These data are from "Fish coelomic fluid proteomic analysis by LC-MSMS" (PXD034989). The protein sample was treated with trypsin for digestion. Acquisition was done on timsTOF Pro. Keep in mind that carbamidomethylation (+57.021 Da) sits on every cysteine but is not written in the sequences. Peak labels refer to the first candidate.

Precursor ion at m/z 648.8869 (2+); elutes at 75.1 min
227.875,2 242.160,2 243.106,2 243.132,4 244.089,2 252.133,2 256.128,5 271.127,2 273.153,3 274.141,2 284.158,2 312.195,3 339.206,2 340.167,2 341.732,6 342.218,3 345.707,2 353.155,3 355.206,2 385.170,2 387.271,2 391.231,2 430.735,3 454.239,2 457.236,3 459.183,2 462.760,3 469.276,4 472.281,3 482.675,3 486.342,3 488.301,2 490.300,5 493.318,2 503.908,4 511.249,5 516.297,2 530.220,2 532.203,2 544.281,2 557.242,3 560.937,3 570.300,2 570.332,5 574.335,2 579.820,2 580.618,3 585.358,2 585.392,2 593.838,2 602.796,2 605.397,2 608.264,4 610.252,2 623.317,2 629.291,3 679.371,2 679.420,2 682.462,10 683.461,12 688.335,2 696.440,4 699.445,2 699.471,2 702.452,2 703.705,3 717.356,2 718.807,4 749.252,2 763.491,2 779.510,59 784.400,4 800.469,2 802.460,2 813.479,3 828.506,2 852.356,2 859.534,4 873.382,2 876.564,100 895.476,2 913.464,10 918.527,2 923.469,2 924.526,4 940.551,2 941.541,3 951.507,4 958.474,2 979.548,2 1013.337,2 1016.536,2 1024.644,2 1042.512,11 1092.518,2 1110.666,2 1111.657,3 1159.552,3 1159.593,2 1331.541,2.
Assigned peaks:
m/z 387.271: y3 +VLR
m/z 486.342: y4 +V
m/z 682.462: y6 +PV
m/z 341.732: y6^2
m/z 779.510: y7 +P
m/z 876.564: y8 +P
m/z 1110.666: y10 +SF
m/z 274.141: b3 +SVS
m/z 859.534: y8-NH3
m/z 256.128: b3-H2O
m/z 391.231: int(PPPV)
m/z 490.300: int(PPPVV)
Putative peptide: SVSFPPPVVVLR, 0.99
Modified residues: none | Calculated monoisotopic mass: 1295.7602 Da | Precursor error: -0.7 ppm | Share of listed intensity explained: 45% | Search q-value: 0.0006 | Observed mass: 1295.759 Da | Residues the ladder does not order: S1-V2, P7-V8, V10-R12